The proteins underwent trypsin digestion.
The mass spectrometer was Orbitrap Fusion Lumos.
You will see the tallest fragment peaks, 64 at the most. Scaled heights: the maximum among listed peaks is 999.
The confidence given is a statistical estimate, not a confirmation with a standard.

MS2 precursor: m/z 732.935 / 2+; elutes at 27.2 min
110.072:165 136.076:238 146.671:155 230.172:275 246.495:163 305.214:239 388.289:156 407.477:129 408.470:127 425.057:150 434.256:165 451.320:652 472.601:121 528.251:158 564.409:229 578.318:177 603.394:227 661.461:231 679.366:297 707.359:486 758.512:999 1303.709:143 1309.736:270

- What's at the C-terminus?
  Lysine, K.

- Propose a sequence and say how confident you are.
  #1 [TMTpro]-EGSEPPLK[TMTpro] 0.99

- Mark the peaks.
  {"305.214": "cleaved tag", "434.256": "b1", "451.320": "y1", "564.409": "y2", "578.318": "b3", "661.461": "y3", "679.366": "a4", "707.359": "b4", "758.512": "y4"}

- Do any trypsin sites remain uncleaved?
  Zero.

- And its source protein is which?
  Cell adhesion molecule 3 (Cadm3, Q99N28), residues 268 to 275.

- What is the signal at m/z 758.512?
  For m/z 758.512, the assignment is y4: the last 4 residues (PPLK), charge 1+.

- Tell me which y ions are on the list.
  y1, y2, y3 and y4.